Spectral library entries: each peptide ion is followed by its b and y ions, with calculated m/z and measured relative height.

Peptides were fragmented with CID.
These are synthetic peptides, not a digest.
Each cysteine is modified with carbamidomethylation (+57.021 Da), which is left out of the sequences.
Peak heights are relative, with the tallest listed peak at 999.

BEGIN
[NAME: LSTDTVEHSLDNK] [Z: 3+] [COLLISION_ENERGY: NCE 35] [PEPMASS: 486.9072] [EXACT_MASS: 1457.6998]
# mz	Height	ion
201.1234	86	b_2
261.1557	103	y_2
471.2380	17	y_8++
521.7618	69	y_9++
579.2753	69	y_10++
599.7830	121	b_11++
629.7991	999	y_11++
656.8044	17	b_12++
673.3151	431	y_12++
END

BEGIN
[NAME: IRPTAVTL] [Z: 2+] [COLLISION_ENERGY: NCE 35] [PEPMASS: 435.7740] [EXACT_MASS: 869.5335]
# mz	Height	ion
132.1019	90	y_1
233.1496	619	y_2
234.6501	70	b_4++
270.1924	150	b_2
319.7029	30	b_6++
332.2180	50	y_3
370.2267	999	b_7++
379.2320	80	y_7++
403.2551	30	y_4
468.2929	20	b_4
539.3300	80	b_5
601.3555	210	y_6
638.3984	939	b_6
739.4461	480	b_7
END

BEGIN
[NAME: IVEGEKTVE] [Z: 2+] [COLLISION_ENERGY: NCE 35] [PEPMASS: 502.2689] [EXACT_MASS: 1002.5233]
# mz	Height	ion
148.0604	40	y_1
213.1598	310	b_2
247.1288	20	y_2
342.2024	80	b_3
396.1927	30	y_7++
399.2238	20	b_4
428.7424	40	b_8++
445.7269	50	y_8++
476.2715	40	y_4
528.2664	20	b_5
605.3141	80	y_5
656.3614	20	b_6
662.3356	250	y_6
757.4091	50	b_7
791.3781	999	y_7
856.4775	290	b_8
890.4465	40	y_8
END